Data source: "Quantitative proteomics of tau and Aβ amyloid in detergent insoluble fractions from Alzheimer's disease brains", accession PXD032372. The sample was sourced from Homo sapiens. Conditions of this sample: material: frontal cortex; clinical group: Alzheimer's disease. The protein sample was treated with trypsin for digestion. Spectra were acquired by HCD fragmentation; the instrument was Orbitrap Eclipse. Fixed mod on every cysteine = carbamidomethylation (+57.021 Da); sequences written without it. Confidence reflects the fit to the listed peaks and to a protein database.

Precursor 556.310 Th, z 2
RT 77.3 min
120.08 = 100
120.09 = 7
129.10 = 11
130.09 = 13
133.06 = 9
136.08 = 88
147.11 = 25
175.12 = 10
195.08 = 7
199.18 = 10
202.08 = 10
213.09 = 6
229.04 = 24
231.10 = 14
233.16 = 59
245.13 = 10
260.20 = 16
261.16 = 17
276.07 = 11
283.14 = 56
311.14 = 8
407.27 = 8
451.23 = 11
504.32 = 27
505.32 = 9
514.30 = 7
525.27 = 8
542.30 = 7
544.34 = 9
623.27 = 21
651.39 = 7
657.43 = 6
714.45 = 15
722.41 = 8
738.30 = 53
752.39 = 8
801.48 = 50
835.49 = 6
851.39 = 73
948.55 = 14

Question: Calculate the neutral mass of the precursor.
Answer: 1110.605 Da, from (m/z − 1.00728) × 2.

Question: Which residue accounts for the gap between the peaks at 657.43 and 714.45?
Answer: Delta = 57.02; match: glycine (G) (residue mass 57.02).

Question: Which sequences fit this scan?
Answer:
#1 YFSGLGNIIK	very high

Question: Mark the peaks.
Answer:
ion	m/z
imm(F)	120.08
imm(Y)	136.08
a2	283.14
y8	801.48
y1	147.11
y2	260.20
y7	714.45
y9	948.55
y1-17	130.09
y1-18	129.10
y5	544.34
b2	311.14
y6	657.43